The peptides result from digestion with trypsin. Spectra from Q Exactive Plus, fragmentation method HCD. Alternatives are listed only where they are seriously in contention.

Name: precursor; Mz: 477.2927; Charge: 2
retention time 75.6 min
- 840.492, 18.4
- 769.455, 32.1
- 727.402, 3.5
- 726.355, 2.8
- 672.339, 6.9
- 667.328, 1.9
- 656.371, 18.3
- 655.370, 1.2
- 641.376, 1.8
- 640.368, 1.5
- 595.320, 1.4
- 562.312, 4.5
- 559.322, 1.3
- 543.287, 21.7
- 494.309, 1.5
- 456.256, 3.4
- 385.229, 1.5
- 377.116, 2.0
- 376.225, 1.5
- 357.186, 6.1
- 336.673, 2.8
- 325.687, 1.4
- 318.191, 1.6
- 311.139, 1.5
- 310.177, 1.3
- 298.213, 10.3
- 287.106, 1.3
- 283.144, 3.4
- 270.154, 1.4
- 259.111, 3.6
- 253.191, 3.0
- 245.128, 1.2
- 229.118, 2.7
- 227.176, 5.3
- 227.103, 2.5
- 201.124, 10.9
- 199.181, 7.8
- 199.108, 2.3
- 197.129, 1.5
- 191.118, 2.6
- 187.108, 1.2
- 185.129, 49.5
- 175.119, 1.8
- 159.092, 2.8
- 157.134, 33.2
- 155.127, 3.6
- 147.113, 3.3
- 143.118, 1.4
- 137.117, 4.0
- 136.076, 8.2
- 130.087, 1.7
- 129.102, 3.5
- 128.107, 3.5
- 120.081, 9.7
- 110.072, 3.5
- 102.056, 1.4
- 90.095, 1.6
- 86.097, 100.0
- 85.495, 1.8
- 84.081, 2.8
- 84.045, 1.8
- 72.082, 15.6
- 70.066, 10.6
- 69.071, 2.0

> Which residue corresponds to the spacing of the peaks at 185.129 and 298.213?
Spacing 113.084 -> leucine or isoleucine (L/I), residue mass 113.084.

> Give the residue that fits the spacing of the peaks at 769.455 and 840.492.
The gap comes to 71.037. The residue that fits is alanine (A), residue mass 71.037.

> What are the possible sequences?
{"IALLSVSDK[+8.0142]": "very strong"}

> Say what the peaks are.
V immonium at 72.082, L/I immonium at 86.097, y1-H2O at 137.117, y1 at 155.127, a2 at 157.134, b2 at 185.129, internal SV at 187.108, internal LL-CO at 199.181, internal LS at 201.124, internal LL at 227.176, y2 at 270.154, b3 at 298.213, y3 at 357.186, y7-H2O++ at 376.225, y7++ at 385.229, y4 at 456.256, y5 at 543.287, y6 at 656.371, y7 at 769.455, y8 at 840.492

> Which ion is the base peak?
The ion observed at m/z 86.097 is L/I immonium. It represents the immonium ion of leucine or isoleucine.